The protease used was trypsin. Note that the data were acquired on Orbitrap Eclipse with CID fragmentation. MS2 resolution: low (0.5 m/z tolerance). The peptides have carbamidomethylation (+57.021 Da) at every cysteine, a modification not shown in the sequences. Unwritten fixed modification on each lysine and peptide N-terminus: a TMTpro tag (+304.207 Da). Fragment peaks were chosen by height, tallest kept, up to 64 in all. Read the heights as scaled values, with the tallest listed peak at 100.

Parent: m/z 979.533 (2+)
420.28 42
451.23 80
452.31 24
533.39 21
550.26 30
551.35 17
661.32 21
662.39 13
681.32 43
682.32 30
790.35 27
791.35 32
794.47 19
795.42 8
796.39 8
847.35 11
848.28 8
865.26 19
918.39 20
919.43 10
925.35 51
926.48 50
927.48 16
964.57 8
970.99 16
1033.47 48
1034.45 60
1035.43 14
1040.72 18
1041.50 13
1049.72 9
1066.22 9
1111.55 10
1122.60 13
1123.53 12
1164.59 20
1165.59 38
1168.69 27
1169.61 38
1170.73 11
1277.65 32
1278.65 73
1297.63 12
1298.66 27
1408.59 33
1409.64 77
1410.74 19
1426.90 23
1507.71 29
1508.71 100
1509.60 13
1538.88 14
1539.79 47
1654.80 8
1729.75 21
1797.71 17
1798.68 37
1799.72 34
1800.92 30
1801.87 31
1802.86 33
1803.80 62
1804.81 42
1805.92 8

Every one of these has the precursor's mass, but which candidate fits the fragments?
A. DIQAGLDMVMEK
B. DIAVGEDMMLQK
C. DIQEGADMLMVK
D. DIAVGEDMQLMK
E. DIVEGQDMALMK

Answer: C
b and y ions with a match: 8 for A, 5 for B, 21 for C, 5 for D and 5 for E.

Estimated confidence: 99%
Fragment matches: y1 (451.23); y5 (925.35); b7 (1033.47); y3 (681.32); b1 (420.28); b10 (1408.59); b9 (1277.65); y2 (550.26); b11 (1507.71); y8 (1168.69); b4 (790.35); y1 iso1 (452.31); b3 (661.32); b2 (533.39); b8 (1164.59); b6 (918.39); y4 (794.47); y11 (1538.88); y9 (1297.63); b5 (847.35); y7 (1111.55); b6 iso1 (919.43); y4 iso1 (795.42)